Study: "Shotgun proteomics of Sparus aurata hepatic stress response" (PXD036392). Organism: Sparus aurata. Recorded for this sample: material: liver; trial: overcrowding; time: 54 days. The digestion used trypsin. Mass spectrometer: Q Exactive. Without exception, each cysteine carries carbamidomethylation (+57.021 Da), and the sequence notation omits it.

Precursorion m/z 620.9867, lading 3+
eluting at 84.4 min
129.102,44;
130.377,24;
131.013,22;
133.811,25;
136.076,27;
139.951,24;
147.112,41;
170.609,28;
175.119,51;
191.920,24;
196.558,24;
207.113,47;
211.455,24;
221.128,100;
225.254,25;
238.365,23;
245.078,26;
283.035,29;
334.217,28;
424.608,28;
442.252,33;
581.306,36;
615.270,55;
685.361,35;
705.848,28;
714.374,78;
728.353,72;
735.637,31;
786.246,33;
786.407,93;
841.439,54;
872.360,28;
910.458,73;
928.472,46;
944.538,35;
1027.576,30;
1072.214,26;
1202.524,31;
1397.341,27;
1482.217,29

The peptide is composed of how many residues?
The peptide has 17 residues.

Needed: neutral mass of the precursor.
Subtract 1.00728 from the m/z and multiply the result by 3: 1859.938 Da.

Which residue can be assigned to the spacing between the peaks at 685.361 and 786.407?
The distance between the peaks is 101.046, which fits the residue mass of threonine (T), 101.048.

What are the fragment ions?
- y1, 147.112
- y7, 685.361
- y8, 786.407
- b2, 245.078
- b5, 615.270
- b6, 728.353
- b7, 841.439
- b8, 928.472
- y1-H2O, 129.102
- b8-H2O, 910.458

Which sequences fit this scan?
DERVDLLSFTGSTHVGK
Match confidence: 0.99

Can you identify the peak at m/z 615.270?
m/z 615.270 corresponds to b5, i.e. the first 5 residues (DERVD), charge 1+.

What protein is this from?
aldehyde dehydrogenase (NAD(+)) (ALDH7A1, A0A671URL5), residues 255 to 271.